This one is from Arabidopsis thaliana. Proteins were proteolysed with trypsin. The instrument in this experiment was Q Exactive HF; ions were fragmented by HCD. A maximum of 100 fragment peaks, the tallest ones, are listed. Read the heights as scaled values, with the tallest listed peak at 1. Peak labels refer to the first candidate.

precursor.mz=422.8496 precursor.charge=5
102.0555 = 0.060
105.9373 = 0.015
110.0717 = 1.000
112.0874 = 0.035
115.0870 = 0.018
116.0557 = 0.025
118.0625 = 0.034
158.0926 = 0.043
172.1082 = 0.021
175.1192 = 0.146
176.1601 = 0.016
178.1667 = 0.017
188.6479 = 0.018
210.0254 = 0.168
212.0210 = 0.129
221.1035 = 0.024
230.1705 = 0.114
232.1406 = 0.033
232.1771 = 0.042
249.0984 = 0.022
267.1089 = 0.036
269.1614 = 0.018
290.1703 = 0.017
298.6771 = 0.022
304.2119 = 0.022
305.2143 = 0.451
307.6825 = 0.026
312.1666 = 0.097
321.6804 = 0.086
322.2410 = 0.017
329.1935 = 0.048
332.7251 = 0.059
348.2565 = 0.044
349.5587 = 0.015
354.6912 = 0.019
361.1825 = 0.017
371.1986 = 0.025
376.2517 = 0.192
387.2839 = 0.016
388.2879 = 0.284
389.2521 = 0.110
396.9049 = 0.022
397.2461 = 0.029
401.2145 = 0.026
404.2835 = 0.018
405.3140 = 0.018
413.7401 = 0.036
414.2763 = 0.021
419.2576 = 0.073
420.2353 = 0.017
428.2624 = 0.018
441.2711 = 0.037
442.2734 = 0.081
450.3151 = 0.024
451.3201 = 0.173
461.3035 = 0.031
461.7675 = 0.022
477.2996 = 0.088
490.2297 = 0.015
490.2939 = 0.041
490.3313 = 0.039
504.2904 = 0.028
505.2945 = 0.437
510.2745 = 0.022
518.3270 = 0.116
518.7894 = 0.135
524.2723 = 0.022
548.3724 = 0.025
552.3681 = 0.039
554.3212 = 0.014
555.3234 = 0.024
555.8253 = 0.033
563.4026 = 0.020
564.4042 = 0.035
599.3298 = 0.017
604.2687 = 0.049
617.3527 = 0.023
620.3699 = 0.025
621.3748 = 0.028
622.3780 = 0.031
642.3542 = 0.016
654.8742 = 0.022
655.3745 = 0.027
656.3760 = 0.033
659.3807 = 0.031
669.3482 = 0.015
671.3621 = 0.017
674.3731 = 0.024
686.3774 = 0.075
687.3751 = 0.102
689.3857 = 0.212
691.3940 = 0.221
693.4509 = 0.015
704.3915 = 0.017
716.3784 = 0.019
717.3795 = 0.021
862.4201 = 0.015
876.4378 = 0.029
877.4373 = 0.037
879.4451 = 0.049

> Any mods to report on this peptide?
Yes, it bears a TMTpro tag on the N-terminus, a TMTpro tag on K4 and a TMTpro tag on K10.

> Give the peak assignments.
102.0555: imm(E)
110.0717: imm(H)
112.0874: imm(R-NH3)
304.2119: y(2) 2+
305.2143: intact tag
321.6804: b(3) 2+
332.7251: y(3) 2+
348.2565: a(1)
376.2517: b(1)
396.9049: b(5) 3+
397.2461: y(4) 2+
451.3201: y(1)
461.7675: y(5) 2+
477.2996: a(2)
490.2939: y(7) 3+
505.2945: b(2)
510.2745: y(6)-NH3 2+
518.7894: y(6) 2+
642.3542: b(3)
659.3807: b(6) 2+

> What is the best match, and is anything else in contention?
(+304.21)-AEHK(+304.21)NEEGRK(+304.21) [0.99]

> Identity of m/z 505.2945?
At m/z 505.2945 the ion is b(2), which denotes the first 2 residues (AE), charge 1+.

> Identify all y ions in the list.
y1, y2, y3, y4, y5, y6 and y7.

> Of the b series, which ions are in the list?
b1, b2, b3, b5 and b6.

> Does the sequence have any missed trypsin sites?
Yes; the enzyme missed 2, after K4 and R9.